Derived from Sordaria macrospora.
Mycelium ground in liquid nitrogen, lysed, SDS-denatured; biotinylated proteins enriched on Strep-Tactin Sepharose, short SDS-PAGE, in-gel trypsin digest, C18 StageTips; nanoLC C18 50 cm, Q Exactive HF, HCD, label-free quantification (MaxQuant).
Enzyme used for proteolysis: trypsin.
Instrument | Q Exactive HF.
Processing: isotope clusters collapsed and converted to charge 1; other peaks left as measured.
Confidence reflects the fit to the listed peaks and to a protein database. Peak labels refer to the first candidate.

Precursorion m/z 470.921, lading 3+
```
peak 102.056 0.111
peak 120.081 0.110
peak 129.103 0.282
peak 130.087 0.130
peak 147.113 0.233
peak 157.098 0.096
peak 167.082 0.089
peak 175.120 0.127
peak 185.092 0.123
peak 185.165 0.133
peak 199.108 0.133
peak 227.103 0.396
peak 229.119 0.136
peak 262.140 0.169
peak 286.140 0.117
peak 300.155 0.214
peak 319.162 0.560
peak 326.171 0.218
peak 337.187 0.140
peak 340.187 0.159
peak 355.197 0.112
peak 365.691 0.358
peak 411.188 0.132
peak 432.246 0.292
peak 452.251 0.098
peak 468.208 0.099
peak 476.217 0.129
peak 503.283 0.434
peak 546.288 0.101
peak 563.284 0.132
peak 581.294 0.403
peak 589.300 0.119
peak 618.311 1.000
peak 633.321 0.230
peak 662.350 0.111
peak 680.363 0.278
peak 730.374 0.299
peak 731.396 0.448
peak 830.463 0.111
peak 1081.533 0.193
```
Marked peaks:
147.113  y1 +K
262.140  y2 +D
319.162  y3 +G
432.246  y4 +L
503.283  y5 +A
618.311  y6 +D
731.396  y7 +I
830.463  y8 +V
355.197  b4
452.251  b5 +P
581.294  b6 +E
680.363  b7 +V
129.103  y1-H2O
130.087  y1-NH3
337.187  b4-H2O
563.284  b6-H2O
662.350  b7-H2O
157.098  internal PS-CO
167.082  internal PS-H2O
185.092  internal PS
199.108  internal PE-CO
227.103  internal PE
229.119  internal EV
286.140  internal LGD
300.155  internal IDA
326.171  internal PEV
411.188  internal PSPE
102.056  immonium E
Best candidate: IGPSPEVIDALGDK
Estimated confidence: almost certain
Calculated mass: 1409.7402 Da; Bonds covered: 10 of 13; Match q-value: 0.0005; Protein match: Pyruvate carboxylase (SMACR_05967, A0A8S8ZUM7); Species: Sordaria macrospora; Precursor neutral mass: 1409.741 Da